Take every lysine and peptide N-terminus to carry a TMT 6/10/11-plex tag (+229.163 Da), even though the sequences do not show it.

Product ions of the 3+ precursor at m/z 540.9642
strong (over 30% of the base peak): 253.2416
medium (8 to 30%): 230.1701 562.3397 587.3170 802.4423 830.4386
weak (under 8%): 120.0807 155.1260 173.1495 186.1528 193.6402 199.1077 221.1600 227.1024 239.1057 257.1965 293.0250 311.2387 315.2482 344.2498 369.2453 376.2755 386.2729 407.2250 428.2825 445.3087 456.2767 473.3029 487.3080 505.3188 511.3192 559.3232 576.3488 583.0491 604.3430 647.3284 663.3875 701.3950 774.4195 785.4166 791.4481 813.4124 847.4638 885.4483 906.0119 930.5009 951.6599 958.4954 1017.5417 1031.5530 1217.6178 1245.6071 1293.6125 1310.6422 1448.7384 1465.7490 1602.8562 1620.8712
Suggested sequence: RSMPEQTGEK (prob. 99%)
Molecular formula: C62[13C]8H119N17[15N]2O22S
Explained intensity: 45%
Bonds covered: 9 of 9
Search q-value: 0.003
Protein match: Large ribosomal subunit protein eL30 (RPL30, P62888)
Location: 106-115
Species: Homo sapiens
Cleavage: one end was not made by the enzyme
Marked peaks: y1 (376.2755), y2 (505.3188), y3 (562.3397), y4 (663.3875), y5 (791.4481), y7 (1017.5417), b1 (386.2729), b1 2+ (193.6402), b2 (473.3029), b3 (604.3430), b4 (701.3950), b5 (830.4386), b6 (958.4954), b9 (1245.6071), y2-H2O (487.3080), y5-NH3 (774.4195), b2-NH3 (456.2767), b3-NH3 (587.3170), b5-NH3 (813.4124), a2 (445.3087), a3 (576.3488), a5 (802.4423), a6 (930.5009), a9 (1217.6178), precursor (1620.8712), cleaved tag (230.1701)

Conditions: The biological source of the sample is Homo sapiens. Sample details: material: colon tissue (tumor and matched normal adjacent tissue); clinical group: colorectal cancer patient; extract: MHC class I immunoprecipitation (W6/32); tmt channels: normal adjacent tissue (126) and tumor (127N). Enzyme used for proteolysis: trypsin. Measured on Orbitrap Exploris 480.